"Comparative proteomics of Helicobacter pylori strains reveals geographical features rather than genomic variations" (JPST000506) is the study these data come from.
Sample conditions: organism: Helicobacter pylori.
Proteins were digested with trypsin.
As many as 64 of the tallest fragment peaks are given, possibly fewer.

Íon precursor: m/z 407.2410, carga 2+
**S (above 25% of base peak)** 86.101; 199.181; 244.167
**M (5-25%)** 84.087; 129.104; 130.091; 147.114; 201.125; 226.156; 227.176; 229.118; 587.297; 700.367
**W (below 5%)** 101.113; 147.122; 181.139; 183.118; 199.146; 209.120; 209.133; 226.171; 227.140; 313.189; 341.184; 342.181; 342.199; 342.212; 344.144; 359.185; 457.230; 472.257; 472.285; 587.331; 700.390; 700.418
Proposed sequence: IIDIDPK
Estimated confidence: 85%
PTMs: none
Elemental formula: C37H64N8O12
Theoretical neutral mass: 812.4644 Da
Error: +3.8 ppm
Matched intensity: 67%
Bonds covered: 5 of 6
Observed mass: 812.467 Da
Fragment ions: [(244.167, "y2"), (199.181, "a2"), (226.156, "y2-H2O"), (587.297, "y5"), (201.125, "internal ID-CO"), (147.114, "y1"), (229.118, "internal ID"), (129.104, "y1-H2O"), (227.176, "b2"), (342.199, "b3"), (344.144, "internal DID"), (227.140, "y2-NH3"), (472.285, "y4"), (457.230, "internal IDID"), (700.390, "y6"), (341.184, "y3-H2O"), (342.181, "y6-NH3(2+)")]